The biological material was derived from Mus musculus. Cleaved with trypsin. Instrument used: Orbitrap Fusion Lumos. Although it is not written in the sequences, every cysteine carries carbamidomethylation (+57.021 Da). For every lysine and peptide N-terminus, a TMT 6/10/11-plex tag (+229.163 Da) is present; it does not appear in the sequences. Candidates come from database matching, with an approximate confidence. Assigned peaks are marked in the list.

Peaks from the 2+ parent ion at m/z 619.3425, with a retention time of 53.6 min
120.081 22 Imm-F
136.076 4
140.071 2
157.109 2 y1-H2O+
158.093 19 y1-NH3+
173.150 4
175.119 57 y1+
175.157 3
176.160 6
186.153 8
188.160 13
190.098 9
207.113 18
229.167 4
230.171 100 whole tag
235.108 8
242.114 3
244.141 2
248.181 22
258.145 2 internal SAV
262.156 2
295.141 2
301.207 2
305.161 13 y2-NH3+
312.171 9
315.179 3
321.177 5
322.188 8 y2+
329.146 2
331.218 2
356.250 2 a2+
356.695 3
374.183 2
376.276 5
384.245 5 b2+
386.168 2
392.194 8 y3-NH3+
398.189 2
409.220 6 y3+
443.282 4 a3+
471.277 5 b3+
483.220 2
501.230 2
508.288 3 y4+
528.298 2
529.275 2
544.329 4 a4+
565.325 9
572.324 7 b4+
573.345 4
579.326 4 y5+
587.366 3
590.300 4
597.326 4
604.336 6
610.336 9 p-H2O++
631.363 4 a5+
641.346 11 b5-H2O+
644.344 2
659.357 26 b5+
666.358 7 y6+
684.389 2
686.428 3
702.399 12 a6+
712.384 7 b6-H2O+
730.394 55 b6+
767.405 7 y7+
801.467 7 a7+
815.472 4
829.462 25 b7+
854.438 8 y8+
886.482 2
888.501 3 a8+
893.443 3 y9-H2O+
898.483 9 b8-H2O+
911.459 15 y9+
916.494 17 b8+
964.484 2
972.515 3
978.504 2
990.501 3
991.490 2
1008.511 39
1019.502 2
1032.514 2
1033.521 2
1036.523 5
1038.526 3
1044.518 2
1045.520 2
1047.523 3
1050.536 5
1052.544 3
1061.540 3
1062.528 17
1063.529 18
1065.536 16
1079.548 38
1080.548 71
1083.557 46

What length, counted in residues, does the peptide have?
10 residues long.

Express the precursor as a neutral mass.
(m/z − 1.00728) × 2 = 1236.670 Da.

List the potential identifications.
PGSTSAVSFR - 99%

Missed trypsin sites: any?
None present.

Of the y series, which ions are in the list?
y1, y2, y3, y4, y5, y6, y7, y8 and y9.